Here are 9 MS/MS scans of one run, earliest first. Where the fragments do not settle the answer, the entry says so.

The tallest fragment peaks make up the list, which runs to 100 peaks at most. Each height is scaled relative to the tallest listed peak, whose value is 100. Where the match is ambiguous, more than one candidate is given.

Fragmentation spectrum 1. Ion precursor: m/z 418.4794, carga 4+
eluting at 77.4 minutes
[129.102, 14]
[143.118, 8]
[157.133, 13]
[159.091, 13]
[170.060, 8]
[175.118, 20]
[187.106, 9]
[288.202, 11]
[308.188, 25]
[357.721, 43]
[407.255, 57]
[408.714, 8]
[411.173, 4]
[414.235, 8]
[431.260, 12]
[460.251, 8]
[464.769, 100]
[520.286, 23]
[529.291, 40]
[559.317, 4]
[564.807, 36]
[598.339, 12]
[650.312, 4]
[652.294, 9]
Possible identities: {"DKGLQAEDVVAVNRR via the M+1 peak": "99%"}
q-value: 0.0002 | Source protein: Cold-shock protein (PP_1209, Q88NJ8) | Protein's organism: Pseudomonas putida | Order taken from the database: D1-L4, A11-R14
Peak annotations: y1+ +R at 175.118, y5++ at 308.188, y6++ +V at 357.721, y7++ +V at 407.255, y8++ +D at 464.769, y9++ +E at 529.291, y10++ +A at 564.807, b4+ at 414.235, y5-NH3+ at 598.339, y9-H2O++ at 520.286

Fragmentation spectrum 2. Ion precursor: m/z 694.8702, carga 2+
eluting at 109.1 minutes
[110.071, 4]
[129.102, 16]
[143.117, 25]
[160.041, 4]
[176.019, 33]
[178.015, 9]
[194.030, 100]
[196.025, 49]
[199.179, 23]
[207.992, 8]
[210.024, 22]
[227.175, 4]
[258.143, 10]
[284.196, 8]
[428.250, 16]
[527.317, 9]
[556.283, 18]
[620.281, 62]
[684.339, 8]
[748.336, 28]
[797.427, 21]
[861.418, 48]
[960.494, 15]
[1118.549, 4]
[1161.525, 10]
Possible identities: {"VGISAVIQPGGSM[Oxidation]R via the M+1 peak": "90%"}
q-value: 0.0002 | Source protein: Bifunctional purine biosynthesis protein PurH (purH, Q88DK3) | Protein's organism: Pseudomonas putida | Order taken from the database: V1-I3, S4-A5, P9-R14
Peak annotations: y6+ at 620.281, y7+ +Q at 748.336, y8+ +I at 861.418, y9+ +V at 960.494, y11+ +SA at 1118.549, b5+ at 428.250, b6+ +V at 527.317, y6-CH4SO+ at 556.283, y7-CH4SO+ at 684.339, y8-CH4SO+ at 797.427, a2+ at 129.102, int GIS at 258.143, int AVI at 284.196

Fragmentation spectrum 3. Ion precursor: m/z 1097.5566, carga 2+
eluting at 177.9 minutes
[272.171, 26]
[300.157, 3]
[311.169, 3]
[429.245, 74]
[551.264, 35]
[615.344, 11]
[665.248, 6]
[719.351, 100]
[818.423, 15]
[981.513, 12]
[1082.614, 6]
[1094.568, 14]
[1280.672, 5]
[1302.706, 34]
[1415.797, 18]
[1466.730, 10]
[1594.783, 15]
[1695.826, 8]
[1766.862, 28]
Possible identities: {"DSQGNYIIGYTGPVISVPAGGK via the M+1 peak": "85%", "DSQGN[Deamidated]YIIGYTGPVISVPAGGK": "5%"}
The 1 Da shift has two readings: isotope or deamidation.
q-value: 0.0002 | Source protein: Membrane protein insertase YidC (yidC, P0A140) | Protein's organism: Pseudomonas putida | Order taken from the database: D1-Y6, G9-Y10, T11-I15, S16-V17, P18-K22
Peak annotations (first sequence): y5+ at 429.245, y7+ +SV at 615.344, y12+ at 1082.614, y14+ +GY at 1302.706, y15+ +I at 1415.797, b6+ at 665.248

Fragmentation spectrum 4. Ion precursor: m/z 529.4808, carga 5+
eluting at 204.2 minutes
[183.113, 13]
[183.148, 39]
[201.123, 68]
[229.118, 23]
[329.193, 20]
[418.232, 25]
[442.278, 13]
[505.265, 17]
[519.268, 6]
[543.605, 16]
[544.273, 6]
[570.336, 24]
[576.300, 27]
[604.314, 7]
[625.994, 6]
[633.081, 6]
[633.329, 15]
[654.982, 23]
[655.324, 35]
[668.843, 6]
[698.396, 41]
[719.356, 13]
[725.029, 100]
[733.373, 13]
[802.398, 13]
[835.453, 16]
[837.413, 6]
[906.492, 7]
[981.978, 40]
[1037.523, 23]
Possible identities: {"LDIKPLGTMAHEWIMAHQQLGPR via the M+1 peak": "99%"}
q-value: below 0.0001 | Source protein: Nicotinate phosphoribosyltransferase (pncB, Q88DF7) | Protein's organism: Pseudomonas putida | Order taken from the database: L1-D2, I3-K4, P5-L6, G7-M9, A10-H11, W13-I14, G21-R23
Peak annotations: y3+ +GPR at 329.193, y4+ +L at 442.278, y5+ +Q at 570.336, y6+ +Q at 698.396, y7+ +H at 835.453, y7++ at 418.232, y8+ +A at 906.492, y9+ +M at 1037.523, y9++ at 519.268, y11++ +WI at 668.843, y12++ +E at 733.373, y14++ +AH at 837.413, y17++ +GTM at 981.978, y17+++ at 654.982, y19+++ +PL at 725.029, b2+ +LD at 229.118, a2+ at 201.123

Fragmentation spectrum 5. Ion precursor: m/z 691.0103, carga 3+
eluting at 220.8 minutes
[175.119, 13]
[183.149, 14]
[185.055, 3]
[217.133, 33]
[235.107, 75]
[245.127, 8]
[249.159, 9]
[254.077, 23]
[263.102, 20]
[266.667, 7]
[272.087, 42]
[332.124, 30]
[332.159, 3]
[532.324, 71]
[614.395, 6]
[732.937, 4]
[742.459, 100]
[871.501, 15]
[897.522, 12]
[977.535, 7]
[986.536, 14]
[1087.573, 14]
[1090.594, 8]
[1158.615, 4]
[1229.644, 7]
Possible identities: {"DFSVTYQAATDEPLPLFR via the M+1 peak": "99%"}
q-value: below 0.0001 | Source protein: DUF934 domain-containing protein (PP_2370, Q88KC0) | Protein's organism: Pseudomonas putida | Order taken from the database: D1-F2, S3-Q7, P13-L14, P15-F17
Peak annotations: y1+ +R at 175.119, y4+ +PLF at 532.324, y4++ at 266.667, y6+ +PL at 742.459, y7+ +E at 871.501, y8+ +D at 986.536, y9+ +T at 1087.573, y10+ +A at 1158.615, y11+ +A at 1229.644, b2+ +DF at 263.102, b3-H2O+ at 332.124, a2+ at 235.107

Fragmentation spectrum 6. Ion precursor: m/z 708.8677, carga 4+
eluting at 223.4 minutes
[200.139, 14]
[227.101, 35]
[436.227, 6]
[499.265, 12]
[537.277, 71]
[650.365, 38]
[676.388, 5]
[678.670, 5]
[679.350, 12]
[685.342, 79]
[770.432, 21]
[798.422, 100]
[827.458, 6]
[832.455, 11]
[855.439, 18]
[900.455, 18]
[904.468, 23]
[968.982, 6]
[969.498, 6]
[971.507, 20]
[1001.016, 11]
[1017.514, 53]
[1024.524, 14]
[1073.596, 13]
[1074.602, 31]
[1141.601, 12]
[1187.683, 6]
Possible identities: {"ERNVWLPEVEITSHGLASYITFNR via the M+1 peak": "90%"}
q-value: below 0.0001 | Source protein: DNA gyrase subunit B (gyrB, P13364) | Protein's organism: Pseudomonas putida | Order taken from the database: E1-V4, V9-H14, G15-L16, S18-Y19, F22-R24
Peak annotations: y3+ +FNR at 436.227, y4+ +T at 537.277, y5+ +I at 650.365, y7+ +SY at 900.455, y8+ +A at 971.507, y10+ +GL at 1141.601, y16++ at 904.468, y17++ +E at 968.982, y18++ +P at 1017.514, y18+++ at 678.670, b4+ at 499.265, b5+ +W at 685.342, b6+ +L at 798.422, b8+ +PE at 1024.524, b18-H2O++ at 1001.016, a6+ at 770.432, int PE at 227.101

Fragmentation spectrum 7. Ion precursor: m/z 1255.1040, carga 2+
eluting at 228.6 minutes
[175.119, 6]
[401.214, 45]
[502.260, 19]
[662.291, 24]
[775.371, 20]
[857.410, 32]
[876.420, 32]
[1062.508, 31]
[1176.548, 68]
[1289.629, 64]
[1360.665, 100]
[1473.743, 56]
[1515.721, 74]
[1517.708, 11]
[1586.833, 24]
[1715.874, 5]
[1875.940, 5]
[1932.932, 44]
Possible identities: {"VAQNYGC[Carbamidomethyl]ELLALNWTLC[Carbamidomethyl]TPER via the M+1 peak": "98%"}
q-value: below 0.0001 | Source protein: Glycerophosphoryl diester phosphodiesterase (ugpQ, Q88KY7) | Protein's organism: Pseudomonas putida | Order taken from the database: V1-Y5, G6-C7, P19-E20
Peak annotations: y1+ +R at 175.119, y3+ +PE at 401.214, y4+ +T at 502.260, y5+ +C[Carbamidomethyl] at 662.291, y6+ +L at 775.371, y7+ +T at 876.420, y8+ +W at 1062.508, y9+ +N at 1176.548, y10+ +L at 1289.629, y11+ +A at 1360.665, y12+ +L at 1473.743, y13+ +L at 1586.833, y14+ +E at 1715.874, y16+ +GC[Carbamidomethyl] at 1932.932

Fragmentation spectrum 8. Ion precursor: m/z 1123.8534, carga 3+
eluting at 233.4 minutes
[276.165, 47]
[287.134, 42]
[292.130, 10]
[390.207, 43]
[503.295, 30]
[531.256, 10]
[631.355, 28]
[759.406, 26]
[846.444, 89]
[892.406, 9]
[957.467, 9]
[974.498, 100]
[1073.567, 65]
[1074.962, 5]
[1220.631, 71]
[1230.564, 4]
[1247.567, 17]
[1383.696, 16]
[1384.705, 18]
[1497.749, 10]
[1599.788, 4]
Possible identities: {"YQGTVDLDGANLSEC[Carbamidomethyl]FTNYFVQSQQLNTR via the M+1 peak": "98%"}
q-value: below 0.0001 | Source protein: 33 kDa chaperonin (hslO, Q88R81) | Protein's organism: Pseudomonas putida | Order taken from the database: Y1-Q2, G3-D8, G9-L12, S13-T17, T28-R29
Peak annotations: y2+ +TR at 276.165, y3+ +N at 390.207, y4+ +L at 503.295, y5+ +Q at 631.355, y6+ +Q at 759.406, y7+ +S at 846.444, y8+ +Q at 974.498, y9+ +V at 1073.567, y10+ +F at 1220.631, y11+ +Y at 1383.696, y12+ +N at 1497.749, b2+ +YQ at 292.130, b8+ at 892.406, b12+ at 1247.567, y8-NH3+ at 957.467, b5-H2O+ at 531.256, b12-NH3+ at 1230.564, int QGT at 287.134, y11+ M+1 at 1384.705

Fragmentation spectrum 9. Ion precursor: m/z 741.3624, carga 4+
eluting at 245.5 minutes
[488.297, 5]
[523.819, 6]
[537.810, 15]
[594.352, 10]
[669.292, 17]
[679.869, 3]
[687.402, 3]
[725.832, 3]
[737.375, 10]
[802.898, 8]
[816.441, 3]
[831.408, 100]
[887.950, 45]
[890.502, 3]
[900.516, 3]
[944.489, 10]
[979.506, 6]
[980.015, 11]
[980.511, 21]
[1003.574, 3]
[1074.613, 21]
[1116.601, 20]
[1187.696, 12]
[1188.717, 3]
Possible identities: {"FEADARQEAFGDLVQASFYEAIVEQK via the M+1 peak": "60%"}
Peak annotations: y6+ at 687.402, y7+ +E at 816.441, y8+ +Y at 979.506, b12++ at 669.292, b13++ +L at 725.832, y8+ M+1 at 980.511

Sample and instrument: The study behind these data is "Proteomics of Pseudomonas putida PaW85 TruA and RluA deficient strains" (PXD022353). Sample organism: Pseudomonas putida KT2440. Sample details: strain: PaW85 (KT2440 isogenic); material: whole cells; genotype: rluA deletion; medium: M9 glucose + casamino acids; time: mid-log phase. Digest: trypsin. Which instrument? LTQ Orbitrap XL.